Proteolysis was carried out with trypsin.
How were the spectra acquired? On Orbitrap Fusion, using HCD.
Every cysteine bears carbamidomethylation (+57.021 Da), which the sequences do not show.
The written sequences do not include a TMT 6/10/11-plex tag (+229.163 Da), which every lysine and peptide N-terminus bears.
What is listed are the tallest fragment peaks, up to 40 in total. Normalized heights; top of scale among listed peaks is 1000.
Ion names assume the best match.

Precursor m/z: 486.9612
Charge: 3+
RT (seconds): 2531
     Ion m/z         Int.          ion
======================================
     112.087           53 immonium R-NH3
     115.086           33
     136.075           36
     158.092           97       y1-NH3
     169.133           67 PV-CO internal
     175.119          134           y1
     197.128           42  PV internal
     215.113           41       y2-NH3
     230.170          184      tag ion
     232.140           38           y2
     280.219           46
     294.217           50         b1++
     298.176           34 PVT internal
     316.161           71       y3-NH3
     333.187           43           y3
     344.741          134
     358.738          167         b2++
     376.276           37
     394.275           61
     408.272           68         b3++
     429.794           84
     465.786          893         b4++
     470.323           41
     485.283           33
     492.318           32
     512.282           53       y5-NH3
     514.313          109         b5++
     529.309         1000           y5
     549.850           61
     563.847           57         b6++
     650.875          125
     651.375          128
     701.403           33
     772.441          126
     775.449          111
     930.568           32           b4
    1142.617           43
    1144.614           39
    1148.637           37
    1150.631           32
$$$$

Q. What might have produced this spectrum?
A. KEVDPVTGR (secure, 99%)

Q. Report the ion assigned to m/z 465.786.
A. Peak m/z 465.786 -> b4++: the first 4 residues (KEVD), charge 2+.

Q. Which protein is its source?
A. ADP-ribosylation factor-like protein 6-interacting protein 4 (CG18428-RA, C9QP01), residues 97 to 105; it is shared, with other genes numbering 1.

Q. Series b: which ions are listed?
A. b1, b2, b3, b4, b5 and b6.